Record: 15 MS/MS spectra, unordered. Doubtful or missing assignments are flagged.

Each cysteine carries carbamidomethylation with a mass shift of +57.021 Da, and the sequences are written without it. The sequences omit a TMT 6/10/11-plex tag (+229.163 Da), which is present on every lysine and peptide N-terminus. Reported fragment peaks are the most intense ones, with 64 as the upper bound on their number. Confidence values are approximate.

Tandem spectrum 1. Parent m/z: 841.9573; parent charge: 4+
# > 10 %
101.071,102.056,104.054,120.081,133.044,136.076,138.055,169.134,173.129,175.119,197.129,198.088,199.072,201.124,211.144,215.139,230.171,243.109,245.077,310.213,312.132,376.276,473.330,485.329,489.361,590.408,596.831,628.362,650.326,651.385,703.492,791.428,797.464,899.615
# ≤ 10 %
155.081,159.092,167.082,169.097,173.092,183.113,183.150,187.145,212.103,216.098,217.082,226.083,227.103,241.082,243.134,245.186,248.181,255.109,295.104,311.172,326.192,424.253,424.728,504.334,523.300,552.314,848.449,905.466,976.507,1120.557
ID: no peptide assigned
Neutral mass: 3363.800 Da

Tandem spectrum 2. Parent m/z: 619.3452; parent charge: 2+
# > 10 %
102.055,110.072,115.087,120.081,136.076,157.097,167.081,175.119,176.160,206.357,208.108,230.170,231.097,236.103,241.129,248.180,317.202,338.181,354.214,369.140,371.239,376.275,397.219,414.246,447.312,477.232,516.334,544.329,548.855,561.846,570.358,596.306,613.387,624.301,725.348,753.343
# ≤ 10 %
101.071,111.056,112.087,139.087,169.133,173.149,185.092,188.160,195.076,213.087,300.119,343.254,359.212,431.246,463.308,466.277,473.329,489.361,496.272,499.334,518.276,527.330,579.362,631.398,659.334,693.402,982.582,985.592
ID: SPLPS[Phospho]AK (90%)
Modified residues: phosphorylation on S5 | Share of listed intensity explained: 25% | Neutral mass: 1236.676 Da
Identified fragments:
376.28	y1
447.31	y2
317.20	b1
516.33	y3-H3PO4
596.31	y3-H2O
613.39	y4-H3PO4
570.36	parent-H3PO4++
230.17	cleaved tag

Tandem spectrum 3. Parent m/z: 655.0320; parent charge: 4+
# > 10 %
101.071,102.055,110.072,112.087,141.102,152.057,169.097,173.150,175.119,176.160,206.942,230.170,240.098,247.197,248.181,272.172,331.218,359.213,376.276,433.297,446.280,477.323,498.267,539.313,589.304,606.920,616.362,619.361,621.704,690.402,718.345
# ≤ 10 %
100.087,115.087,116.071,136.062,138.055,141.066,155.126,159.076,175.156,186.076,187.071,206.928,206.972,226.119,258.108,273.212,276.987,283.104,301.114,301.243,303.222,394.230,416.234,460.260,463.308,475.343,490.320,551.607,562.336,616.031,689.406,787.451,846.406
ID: ETEEQDS[Phospho]DSAEQGDPAGEGK (55%); or ETEEQDSDS[Phospho]AEQGDPAGEGK (40%)
Species: Homo sapiens | Neutral mass: 2616.099 Da
Identified fragments for the leading candidate:
376.28	y1
433.30	y2
562.34	y3
619.36	y4
690.40	y5
787.45	y6
394.23	y6++
359.21	b1
460.26	b2
589.30	b3
718.35	b4
846.41	b5
331.22	a1
226.12	int(PAG)
240.10	int(AGE-H2O)
258.11	int(AGE)
301.11	int(QGD)
101.07	imm Q
102.06	imm E
230.17	cleaved tag

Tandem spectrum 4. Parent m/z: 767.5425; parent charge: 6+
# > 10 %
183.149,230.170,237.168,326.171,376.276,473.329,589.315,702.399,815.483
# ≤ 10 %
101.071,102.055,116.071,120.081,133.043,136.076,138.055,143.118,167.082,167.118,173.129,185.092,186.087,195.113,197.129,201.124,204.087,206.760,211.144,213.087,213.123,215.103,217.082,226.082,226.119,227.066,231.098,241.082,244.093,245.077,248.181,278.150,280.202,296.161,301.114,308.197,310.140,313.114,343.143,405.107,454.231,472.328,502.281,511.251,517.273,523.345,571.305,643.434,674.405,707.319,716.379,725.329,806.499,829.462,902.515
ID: none found
Neutral mass: 4599.211 Da

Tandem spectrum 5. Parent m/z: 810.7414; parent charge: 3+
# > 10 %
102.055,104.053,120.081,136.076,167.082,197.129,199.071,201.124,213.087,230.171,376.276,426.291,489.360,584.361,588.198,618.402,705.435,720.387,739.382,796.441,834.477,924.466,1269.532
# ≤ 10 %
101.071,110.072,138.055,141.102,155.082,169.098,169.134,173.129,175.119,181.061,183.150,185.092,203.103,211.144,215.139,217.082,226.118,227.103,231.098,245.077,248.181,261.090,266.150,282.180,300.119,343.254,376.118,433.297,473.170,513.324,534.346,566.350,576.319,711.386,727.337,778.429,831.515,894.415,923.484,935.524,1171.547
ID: IT[Phospho]SAPDMEDILTESEIK (55%); or ITS[Phospho]APDMEDILTESEIK (40%)
Species: Homo sapiens | Neutral mass: 2429.202 Da
Identified fragments for the leading candidate:
376.28	y1
489.36	y2
618.40	y3
705.44	y4
834.48	y5
935.52	y6
343.25	b1
894.42	b6
1269.53	b9
426.29	b2-H3PO4
513.32	b3-H3PO4
584.36	b4-H3PO4
796.44	b6-H3PO4
1171.55	b9-H3PO4
141.10	int(AP-CO)
169.10	int(AP)
185.09	int(PD-CO)
197.13	int(LT-H2O)
199.07	int(ES-H2O)
203.10	int(TE-CO)
213.09	int(PD)
215.14	int(LT)
217.08	int(ES)
231.10	int(TE)
245.08	int(ED)
261.09	int(ME)
376.12	int(DME)
473.17	int(PDME)
588.20	int(PDMED)
102.06	imm E
104.05	imm M
230.17	cleaved tag

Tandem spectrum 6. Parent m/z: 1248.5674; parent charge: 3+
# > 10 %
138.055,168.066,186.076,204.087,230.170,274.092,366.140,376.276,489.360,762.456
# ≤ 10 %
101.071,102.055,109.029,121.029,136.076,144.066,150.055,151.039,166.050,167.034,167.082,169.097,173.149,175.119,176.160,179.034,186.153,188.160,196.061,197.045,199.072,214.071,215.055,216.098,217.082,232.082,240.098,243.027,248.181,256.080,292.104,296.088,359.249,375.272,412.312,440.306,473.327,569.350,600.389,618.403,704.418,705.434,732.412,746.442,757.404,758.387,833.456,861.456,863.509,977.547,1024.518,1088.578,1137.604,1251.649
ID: none found
Neutral mass: 3742.680 Da

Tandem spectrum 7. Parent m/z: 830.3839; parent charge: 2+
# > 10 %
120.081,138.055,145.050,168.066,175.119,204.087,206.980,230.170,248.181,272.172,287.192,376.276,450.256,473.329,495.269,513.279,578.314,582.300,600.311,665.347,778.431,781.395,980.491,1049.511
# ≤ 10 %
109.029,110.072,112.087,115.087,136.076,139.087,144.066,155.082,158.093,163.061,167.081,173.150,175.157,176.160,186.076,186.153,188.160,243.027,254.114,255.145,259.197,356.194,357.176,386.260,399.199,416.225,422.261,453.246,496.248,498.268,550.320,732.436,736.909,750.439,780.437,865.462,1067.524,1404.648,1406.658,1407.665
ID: GYQSLSDS[Phospho]PPGSR (99%)
Modified residues: phosphorylation on S8 | Share of listed intensity explained: 54% | Species: Homo sapiens | Neutral mass: 1658.753 Da
Identified fragments:
175.12	y1
416.23	y4
513.28	y5
287.19	b1
450.26	b2
578.31	b3
665.35	b4
778.43	b5
865.46	b6
980.49	b7
158.09	y1-NH3
399.20	y4-NH3
495.27	y5-H2O
496.25	y5-NH3
582.30	y6-H3PO4
1049.51	b8-H3PO4
259.20	a1
422.26	a2
550.32	a3
750.44	a5
781.40	parent-H3PO4++
155.08	int(PG)
112.09	imm R-NH3
136.08	imm Y
230.17	cleaved tag

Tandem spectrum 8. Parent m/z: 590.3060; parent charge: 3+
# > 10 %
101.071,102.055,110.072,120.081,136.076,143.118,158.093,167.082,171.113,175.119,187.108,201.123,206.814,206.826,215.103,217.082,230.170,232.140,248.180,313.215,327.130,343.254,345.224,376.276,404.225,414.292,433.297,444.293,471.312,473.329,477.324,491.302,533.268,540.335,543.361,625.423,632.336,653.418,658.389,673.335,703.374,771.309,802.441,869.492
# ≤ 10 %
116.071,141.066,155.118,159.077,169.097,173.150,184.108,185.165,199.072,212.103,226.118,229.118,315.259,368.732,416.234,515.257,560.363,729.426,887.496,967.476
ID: LAGS[Phospho]LTDVAVETQR (80%); or LAGSLT[Phospho]DVAVETQR (20%)
Species: Homo sapiens | Neutral mass: 1767.896 Da
Identified fragments for the leading candidate:
175.12	y1
404.23	y3
533.27	y4
632.34	y5
703.37	y6
802.44	y7
343.25	b1
414.29	b2
471.31	b3
967.48	b7
158.09	y1-NH3
515.26	y4-H2O
540.34	b4-H3PO4
653.42	b5-H3PO4
869.49	b7-H3PO4
315.26	a1
101.07	imm Q
102.06	imm E
230.17	cleaved tag

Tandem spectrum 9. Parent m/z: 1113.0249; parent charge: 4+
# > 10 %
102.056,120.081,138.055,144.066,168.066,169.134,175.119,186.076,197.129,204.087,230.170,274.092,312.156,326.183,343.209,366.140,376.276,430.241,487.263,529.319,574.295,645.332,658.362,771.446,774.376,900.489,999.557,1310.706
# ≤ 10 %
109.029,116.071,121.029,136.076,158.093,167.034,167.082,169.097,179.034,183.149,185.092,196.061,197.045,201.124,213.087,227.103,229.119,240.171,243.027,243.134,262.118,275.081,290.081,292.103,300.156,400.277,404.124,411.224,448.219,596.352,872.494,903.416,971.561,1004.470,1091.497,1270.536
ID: no confident match
Neutral mass: 4448.070 Da

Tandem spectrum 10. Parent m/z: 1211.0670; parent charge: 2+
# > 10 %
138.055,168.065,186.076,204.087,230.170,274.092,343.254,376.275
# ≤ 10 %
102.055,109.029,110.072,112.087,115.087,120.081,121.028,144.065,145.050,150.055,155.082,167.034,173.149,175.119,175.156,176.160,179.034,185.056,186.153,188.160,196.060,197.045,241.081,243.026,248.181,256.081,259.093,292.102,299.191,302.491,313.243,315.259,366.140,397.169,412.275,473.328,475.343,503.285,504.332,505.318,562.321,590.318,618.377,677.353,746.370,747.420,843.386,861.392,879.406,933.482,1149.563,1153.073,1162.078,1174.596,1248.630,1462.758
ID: LCSSS[Phospho]DTLVSEGEENQK (65%); or LCSSSDT[Phospho]LVSEGEENQK (25%); or LCSS[Phospho]SDTLVSEGEENQK (5%)
Species: Homo sapiens | Neutral mass: 2420.119 Da
Identified fragments for the leading candidate:
376.28	y1
504.33	y2
618.38	y3
747.42	y4
933.48	y6
1149.56	y8
1248.63	y9
1462.76	y11
343.25	b1
503.29	b2
590.32	b3
677.35	b4
746.37	b5-H3PO4
861.39	b6-H3PO4
1174.60	b9-H3PO4
315.26	a1
562.32	a3
1162.08	parent-H3PO4++
102.06	imm E
230.17	cleaved tag

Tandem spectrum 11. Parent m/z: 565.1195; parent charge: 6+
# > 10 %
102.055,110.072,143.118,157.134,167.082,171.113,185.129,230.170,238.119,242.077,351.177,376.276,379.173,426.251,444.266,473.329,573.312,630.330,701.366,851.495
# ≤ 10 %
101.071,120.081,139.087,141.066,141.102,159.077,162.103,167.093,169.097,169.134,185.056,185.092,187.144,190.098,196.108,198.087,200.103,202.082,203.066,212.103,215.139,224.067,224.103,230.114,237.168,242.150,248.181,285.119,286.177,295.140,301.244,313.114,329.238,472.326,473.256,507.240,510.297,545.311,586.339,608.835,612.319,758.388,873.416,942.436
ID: no reliable match
Neutral mass: 3384.673 Da

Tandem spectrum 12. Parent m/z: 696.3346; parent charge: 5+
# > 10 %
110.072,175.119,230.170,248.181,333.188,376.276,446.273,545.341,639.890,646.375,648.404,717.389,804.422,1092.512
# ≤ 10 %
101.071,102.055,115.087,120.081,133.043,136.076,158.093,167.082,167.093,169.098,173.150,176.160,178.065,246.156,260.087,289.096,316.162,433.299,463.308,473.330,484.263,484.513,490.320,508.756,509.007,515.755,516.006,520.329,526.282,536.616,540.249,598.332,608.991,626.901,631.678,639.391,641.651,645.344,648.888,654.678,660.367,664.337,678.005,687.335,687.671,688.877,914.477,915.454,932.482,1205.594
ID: no confident match
Neutral mass: 3476.637 Da

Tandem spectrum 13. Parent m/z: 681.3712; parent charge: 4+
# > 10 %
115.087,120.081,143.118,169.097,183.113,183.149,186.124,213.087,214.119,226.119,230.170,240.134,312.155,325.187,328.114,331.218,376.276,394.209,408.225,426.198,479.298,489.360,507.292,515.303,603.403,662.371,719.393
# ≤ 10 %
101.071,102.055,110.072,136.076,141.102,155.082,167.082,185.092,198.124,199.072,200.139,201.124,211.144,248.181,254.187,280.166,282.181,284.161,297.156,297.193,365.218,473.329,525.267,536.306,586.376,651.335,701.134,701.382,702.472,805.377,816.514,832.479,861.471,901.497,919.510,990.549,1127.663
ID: TPSFGISAPQVS[Phospho]IPDVNVNLK isolated at M+1 (90%); or TPSFGIS[Phospho]APQVSIPDVNVNLK isolated at M+1 (5%)
Modified residues: phosphorylation on S12 | Share of listed intensity explained: 77% | Species: Homo sapiens | Neutral mass: 2721.456 Da (M+1 peak)
Identified fragments for the leading candidate:
376.28	y1
489.36	y2
603.40	y3
702.47	y4
816.51	y5
1127.66	y8
331.22	b1
515.30	b3
662.37	b4
719.39	b5
832.48	b6
919.51	b7
990.55	b8
586.38	y3-NH3
507.29	y7-NH3++
701.38	b5-H2O
901.50	b7-H2O
141.10	int(AP-CO)
167.08	int(PS-H2O)
169.10	int(AP)
183.11	int(IS-H2O)
183.15	int(IP-CO)
185.09	int(PS)
186.12	int(VN-CO)
198.12	int(PQ-CO)
201.12	int(IS)
211.14	int(IP)
213.09	int(PD)
214.12	int(VN)
226.12	int(PQ)
297.16	int(APQ)
312.16	int(PDV)
325.19	int(PQV)
426.20	int(PDVN)
525.27	int(PDVNV)
101.07	imm Q
120.08	imm F
230.17	cleaved tag

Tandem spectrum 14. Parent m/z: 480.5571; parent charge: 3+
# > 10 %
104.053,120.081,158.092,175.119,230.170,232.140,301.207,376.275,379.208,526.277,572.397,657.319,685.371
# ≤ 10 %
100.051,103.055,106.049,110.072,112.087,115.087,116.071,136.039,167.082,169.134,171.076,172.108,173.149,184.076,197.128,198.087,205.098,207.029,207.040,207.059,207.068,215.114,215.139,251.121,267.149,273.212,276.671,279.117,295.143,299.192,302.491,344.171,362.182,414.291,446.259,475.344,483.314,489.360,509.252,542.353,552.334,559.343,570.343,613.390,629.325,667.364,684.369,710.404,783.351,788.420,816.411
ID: AIS[Phospho]SDMFFGR (60%); or AISS[Phospho]DMFFGR (40%)
Species: Homo sapiens | Neutral mass: 1438.649 Da
Identified fragments for the leading candidate:
175.12	y1
232.14	y2
379.21	y3
526.28	y4
657.32	y5
301.21	b1
414.29	b2
783.35	b5
158.09	y1-NH3
215.11	y2-NH3
362.18	y3-NH3
509.25	y4-NH3
483.31	b3-H3PO4
570.34	b4-H3PO4
685.37	b5-H3PO4
816.41	b6-H3PO4
273.21	a1
205.10	int(FG)
251.12	int(MF-CO)
267.15	int(FF-CO)
279.12	int(MF)
295.14	int(FF)
104.05	imm M
112.09	imm R-NH3
120.08	imm F
230.17	cleaved tag

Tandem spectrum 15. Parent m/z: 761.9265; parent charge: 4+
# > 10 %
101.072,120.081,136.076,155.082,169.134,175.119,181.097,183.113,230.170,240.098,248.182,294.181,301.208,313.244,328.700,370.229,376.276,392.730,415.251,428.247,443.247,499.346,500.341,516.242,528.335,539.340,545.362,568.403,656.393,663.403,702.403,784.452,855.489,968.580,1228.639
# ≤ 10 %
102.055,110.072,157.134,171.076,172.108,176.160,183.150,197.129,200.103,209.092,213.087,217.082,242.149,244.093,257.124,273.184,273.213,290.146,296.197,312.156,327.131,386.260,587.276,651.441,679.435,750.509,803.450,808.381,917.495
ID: unassigned
Neutral mass: 3043.677 Da

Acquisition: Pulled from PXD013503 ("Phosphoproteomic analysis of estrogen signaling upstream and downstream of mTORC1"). This one is from Homo sapiens. Cells digested with trypsin, TMT-labelled, phosphopeptide-enriched and fractionated; LC-MS/MS on a Q Exactive. The peptides were measured on Q Exactive.